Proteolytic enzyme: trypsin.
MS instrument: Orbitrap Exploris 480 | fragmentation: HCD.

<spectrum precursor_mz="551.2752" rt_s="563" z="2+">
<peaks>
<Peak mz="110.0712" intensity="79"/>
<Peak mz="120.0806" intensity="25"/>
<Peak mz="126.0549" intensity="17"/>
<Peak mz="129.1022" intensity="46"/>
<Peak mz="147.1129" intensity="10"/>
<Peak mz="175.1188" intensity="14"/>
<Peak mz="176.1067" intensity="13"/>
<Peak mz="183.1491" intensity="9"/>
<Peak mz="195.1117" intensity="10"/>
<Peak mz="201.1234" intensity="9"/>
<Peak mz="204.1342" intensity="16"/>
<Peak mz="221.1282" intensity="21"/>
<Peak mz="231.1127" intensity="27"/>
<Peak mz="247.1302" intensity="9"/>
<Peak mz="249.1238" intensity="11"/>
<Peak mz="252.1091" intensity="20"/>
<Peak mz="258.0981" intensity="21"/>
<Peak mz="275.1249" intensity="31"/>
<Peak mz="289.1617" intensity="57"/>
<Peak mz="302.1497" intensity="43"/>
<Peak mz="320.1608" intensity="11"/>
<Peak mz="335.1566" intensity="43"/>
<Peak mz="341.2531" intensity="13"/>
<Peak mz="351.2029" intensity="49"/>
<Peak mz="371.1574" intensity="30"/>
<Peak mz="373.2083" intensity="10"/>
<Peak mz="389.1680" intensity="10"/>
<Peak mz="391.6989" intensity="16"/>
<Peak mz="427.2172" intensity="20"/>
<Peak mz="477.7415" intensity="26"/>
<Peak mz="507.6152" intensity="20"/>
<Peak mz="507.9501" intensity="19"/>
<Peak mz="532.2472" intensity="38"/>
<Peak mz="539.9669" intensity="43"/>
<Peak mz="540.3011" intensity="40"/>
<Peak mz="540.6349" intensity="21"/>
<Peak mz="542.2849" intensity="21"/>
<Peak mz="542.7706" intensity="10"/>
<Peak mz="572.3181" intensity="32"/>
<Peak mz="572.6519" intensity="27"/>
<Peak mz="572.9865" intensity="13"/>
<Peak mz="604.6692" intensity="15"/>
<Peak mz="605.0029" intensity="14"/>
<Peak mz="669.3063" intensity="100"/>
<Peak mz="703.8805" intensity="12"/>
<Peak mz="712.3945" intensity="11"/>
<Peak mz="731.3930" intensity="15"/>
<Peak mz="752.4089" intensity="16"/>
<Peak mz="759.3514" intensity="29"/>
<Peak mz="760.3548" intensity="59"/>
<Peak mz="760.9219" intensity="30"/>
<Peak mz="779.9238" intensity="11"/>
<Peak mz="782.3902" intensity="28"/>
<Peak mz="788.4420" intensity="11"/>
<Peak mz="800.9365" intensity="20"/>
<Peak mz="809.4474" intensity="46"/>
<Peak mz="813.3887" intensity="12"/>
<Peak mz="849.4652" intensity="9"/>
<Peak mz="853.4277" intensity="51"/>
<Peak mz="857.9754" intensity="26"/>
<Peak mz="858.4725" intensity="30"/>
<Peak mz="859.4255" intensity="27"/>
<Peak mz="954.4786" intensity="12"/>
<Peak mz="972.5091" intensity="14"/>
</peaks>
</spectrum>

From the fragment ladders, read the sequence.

Precursor: m/z 551.2752; charge: 2+; neutral mass: 1100.536 Da.

Take water plus a proton (19.018) as the start and read the y series from the C-terminus:
y1 175.1188: +156.1010 = R
y2 289.1617: +114.0429 = N
y4 532.2472: +243.0855 = tentatively D + Q, or E + N, or G + W, order unknown
y5 669.3063: +137.0591 = H
y6 782.3902: +113.0839 = L/I
y7 853.4277: +71.0375 = A
y8 954.4786: +101.0509 = T
MH+ - last y ion: 147.06 = F

b ladder, read from the N-terminal end, beginning with a proton (1.007):
b2 249.1238: +248.1165 = tentatively F + T, order unknown
b3 320.1608: +71.0370 = A
b? 813.3887: +493.2279 = a stretch that the mass alone does not identify
Going from the last b ion to the whole peptide (MH+ minus water): 270.14 = tentatively N + R, order unknown

That gives FTALH{243.0855}NR; these steps do not settle the rest. Each L may be isoleucine.

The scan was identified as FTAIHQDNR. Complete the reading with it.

The gap of 243.0855 is QD, calculated 243.086.
The whole peptide comes to 1100.536 Da, against 1100.536 measured.

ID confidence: secure, 99%
Explained peaks: 175.1188 is y_1 +R, 289.1617 is y_2 +N, 532.2472 is y_4 +QD, 669.3063 is y_5 +H, 335.1566 is y_5(2+), 782.3902 is y_6 +I, 391.6989 is y_6(2+), 853.4277 is y_7 +A, 427.2172 is y_7(2+), 954.4786 is y_8 +T, 477.7415 is y_8(2+), 249.1238 is b_2 +FT, 320.1608 is b_3 +A, 813.3887 is b_7, 231.1127 is b_2-18, 302.1497 is b_3-18, 221.1282 is a_2, 110.0712 is immonium H, 120.0806 is immonium F